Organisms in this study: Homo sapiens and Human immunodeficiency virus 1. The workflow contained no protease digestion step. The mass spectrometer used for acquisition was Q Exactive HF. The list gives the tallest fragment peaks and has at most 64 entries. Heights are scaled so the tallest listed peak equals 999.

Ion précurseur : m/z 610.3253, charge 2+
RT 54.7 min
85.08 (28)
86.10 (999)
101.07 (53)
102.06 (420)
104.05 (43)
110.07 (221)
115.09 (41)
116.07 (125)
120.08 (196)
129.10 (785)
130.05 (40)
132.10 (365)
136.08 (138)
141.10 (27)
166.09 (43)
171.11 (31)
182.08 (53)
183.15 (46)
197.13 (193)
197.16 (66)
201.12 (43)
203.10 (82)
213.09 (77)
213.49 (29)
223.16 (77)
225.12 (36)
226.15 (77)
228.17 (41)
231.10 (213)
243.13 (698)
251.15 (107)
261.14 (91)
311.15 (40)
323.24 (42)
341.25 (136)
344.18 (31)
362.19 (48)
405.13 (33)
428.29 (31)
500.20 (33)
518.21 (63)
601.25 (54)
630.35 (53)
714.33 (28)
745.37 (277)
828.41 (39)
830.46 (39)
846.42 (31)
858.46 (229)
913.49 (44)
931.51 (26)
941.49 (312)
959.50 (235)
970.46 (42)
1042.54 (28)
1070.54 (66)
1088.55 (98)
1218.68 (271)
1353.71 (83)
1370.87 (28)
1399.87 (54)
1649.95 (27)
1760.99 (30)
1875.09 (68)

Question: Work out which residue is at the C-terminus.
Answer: L/I, leucine or isoleucine.

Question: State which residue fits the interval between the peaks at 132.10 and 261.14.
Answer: The distance between the peaks is 129.04, which fits the residue mass of glutamate (E), 129.04.

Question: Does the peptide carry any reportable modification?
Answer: The answer is no.

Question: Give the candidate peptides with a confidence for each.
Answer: KVISSDDLTEL, probability 99%

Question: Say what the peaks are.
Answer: 86.10 L/I immonium, 102.06 E immonium, 132.10 y1, 201.12 internal IS, 203.10 internal TE-CO, 213.09 internal TE-H2O, 228.17 b2, 231.10 internal TE, 243.13 y2-H2O, 261.14 y2, 323.24 b3-H2O, 341.25 b3, 344.18 y3-H2O, 362.19 y3, 405.13 internal SSDD, 428.29 b4, 630.35 b6, 745.37 b7, 830.46 a8, 858.46 b8, 931.51 a9, 941.49 b9-H2O, 959.50 b9, 1070.54 b10-H2O, 1088.55 b10

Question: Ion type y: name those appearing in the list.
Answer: y1, y2 and y3.